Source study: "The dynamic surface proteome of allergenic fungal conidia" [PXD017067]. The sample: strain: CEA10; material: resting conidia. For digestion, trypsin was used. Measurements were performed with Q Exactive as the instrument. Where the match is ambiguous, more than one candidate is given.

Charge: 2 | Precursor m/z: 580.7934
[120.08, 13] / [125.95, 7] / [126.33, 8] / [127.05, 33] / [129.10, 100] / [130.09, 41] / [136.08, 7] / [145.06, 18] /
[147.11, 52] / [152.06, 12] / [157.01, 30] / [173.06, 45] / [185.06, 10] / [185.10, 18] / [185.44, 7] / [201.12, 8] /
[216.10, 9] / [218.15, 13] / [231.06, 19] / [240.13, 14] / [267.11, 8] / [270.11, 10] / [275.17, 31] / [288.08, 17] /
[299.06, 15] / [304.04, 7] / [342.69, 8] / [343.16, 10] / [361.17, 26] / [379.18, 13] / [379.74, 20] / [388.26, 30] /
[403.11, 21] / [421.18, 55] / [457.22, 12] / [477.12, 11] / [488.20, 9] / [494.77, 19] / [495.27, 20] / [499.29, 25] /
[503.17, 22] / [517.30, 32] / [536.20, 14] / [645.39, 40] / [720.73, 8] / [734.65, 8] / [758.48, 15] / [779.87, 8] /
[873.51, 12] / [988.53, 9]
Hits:
1. GDDDLKELGAK 0.99
Calculated monoisotopic mass: 1159.5721 Da | Precursor error: +0.1 ppm | Intensity explained: 57% | Observed mass: 1159.572 Da | Order not fixed by the main ion series: G1-D2
Peak labels:
- 129.10: y1-H2O
- 130.09: y1-NH3
- 145.06: a2
- 147.11: y1
- 173.06: b2
- 201.12: y2-NH3
- 218.15: y2
- 231.06: internal DD
- 275.17: y3
- 288.08: b3
- 379.74: y7++
- 388.26: y4
- 403.11: b4
- 494.77: y9++
- 499.29: y5-H2O
- 517.30: y5
- 645.39: y6
- 758.48: y7
- 873.51: y8
- 988.53: y9